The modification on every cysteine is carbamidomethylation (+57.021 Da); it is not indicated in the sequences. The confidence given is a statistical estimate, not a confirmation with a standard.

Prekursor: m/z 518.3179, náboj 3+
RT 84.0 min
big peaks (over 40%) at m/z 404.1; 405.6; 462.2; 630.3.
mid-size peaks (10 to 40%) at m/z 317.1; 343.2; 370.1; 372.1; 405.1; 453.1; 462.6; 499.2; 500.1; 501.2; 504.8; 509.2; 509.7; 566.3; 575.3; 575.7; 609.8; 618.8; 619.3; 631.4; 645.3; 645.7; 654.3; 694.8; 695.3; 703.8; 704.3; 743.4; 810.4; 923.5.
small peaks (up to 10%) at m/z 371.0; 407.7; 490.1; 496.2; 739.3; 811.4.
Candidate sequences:
#1 LSRPGDIALLLSAVK	moderate, 65%
#2 LSRPGDIALLISAVK	very weak, 30%
Mass alone cannot separate the I and L versions.
Neutral mass: 1551.932 Da
Peak identities (top candidate):
y_3	317.1
y_4	404.1
y_6	630.3
y_7	743.4
y_7²⁺	372.1
y_8²⁺	407.7
b_7	739.3
b_7²⁺	370.1
b_8	810.4
b_8²⁺	405.6
b_9	923.5
b_9²⁺	462.2
b_11²⁺	575.3
b_12²⁺	619.3
b_13²⁺	654.3
b_14²⁺	703.8
y_5-H2O	499.2
b_10-H2O²⁺	509.7
b_11-H2O²⁺	566.3
b_12-H2O²⁺	609.8
b_13-H2O²⁺	645.3
b_14-H2O²⁺	694.8
y_4 13C	405.1
y_6 13C	631.4
b_8 13C	811.4

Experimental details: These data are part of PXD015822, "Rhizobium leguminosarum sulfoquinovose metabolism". The sample was obtained from Rhizobium cf. leguminosarum. Sample details: material: whole cell lysate; treatment: sulfoquinovose. The digestion used trypsin. Mass spectrometer LTQ Orbitrap Elite, fragmentation CID. Fragments were measured at unit resolution, so match them within 0.5 m/z.